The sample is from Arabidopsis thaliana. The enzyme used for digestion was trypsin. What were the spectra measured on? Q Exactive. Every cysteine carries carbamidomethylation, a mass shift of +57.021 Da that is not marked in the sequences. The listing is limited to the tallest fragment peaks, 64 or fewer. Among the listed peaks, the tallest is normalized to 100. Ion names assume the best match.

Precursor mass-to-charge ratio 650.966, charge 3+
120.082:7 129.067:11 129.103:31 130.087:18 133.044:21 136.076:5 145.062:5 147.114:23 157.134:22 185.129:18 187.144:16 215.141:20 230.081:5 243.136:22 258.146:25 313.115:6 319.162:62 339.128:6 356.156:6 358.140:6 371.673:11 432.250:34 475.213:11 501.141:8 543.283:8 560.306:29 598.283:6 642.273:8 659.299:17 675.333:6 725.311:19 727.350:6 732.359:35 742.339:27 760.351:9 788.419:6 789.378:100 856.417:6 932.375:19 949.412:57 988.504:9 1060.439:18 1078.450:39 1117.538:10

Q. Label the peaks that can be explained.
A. {"147.11": "y1", "319.16": "y3", "432.25": "y4", "560.31": "y5", "675.33": "y6", "732.36": "y7", "789.38": "y8", "949.41": "y9", "475.21": "y9^2+", "1078.45": "y10", "145.06": "b2", "258.15": "b3", "659.30": "b7", "760.35": "b8", "129.10": "y1-18", "130.09": "y1-17", "543.28": "y5-17", "932.38": "y9-17", "1060.44": "y10-18", "642.27": "b7-17", "742.34": "b8-18", "856.42": "b9-17", "187.14": "internal TL-28", "215.14": "internal TL", "243.14": "internal IE", "358.14": "internal GGDQ", "133.04": "immonium C(cam)"}

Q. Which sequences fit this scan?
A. {"SGIESNATLECGGDQIGDK": "99%"}

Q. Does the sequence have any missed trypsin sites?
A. Missed sites: 0.

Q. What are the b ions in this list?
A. b2, b3, b7 and b8.